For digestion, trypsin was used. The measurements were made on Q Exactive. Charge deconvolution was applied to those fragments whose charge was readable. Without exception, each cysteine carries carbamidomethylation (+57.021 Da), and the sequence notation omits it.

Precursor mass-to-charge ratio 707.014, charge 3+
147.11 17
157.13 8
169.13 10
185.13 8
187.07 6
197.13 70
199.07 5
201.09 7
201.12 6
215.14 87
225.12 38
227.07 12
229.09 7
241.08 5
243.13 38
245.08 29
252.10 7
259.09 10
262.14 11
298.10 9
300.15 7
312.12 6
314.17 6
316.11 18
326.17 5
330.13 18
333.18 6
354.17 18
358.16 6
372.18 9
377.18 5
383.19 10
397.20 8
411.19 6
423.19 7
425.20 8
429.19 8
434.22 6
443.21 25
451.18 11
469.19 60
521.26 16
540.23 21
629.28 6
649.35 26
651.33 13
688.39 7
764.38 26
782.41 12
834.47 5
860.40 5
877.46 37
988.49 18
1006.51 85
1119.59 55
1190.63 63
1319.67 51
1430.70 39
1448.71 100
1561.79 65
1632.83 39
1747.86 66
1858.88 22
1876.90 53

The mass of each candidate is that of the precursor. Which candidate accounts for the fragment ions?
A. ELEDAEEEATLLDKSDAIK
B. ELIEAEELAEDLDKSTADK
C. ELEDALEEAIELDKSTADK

The answer is C. The number of matched b and y ions is 7 for A, 10 for B and 19 for C.

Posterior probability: 99%
Fragment annotation: 147.11 y1, 262.14 y2, 333.18 y3, 434.22 y4, 521.26 y5, 649.35 y6, 764.38 y7, 877.46 y8, 1006.51 y9, 1119.59 y10, 1190.63 y11, 1319.67 y12, 1448.71 y13, 1561.79 y14, 1632.83 y15, 1747.86 y16, 1876.90 y17, 243.13 b2, 372.18 b3, 988.49 y9-H2O, 651.33 y12-H2O++, 1430.70 y13-H2O, 1858.88 y17-H2O, 225.12 b2-H2O, 354.17 b3-H2O, 469.19 b4-H2O, 540.23 b5-H2O, 215.14 a2, 157.13 int AL-CO, 185.13 int AL, 187.07 int DA, 201.09 int EA, 227.07 int ED-H2O, 241.08 int EE-H2O, 245.08 int ED, 259.09 int EE, 298.10 int EDA-H2O, 300.15 int DAL, 312.12 int EEA-H2O, 314.17 int ALE, 316.11 int EDA, 330.13 int EEA, 358.16 int LED, 429.19 int LEDA, 443.21 int ALEE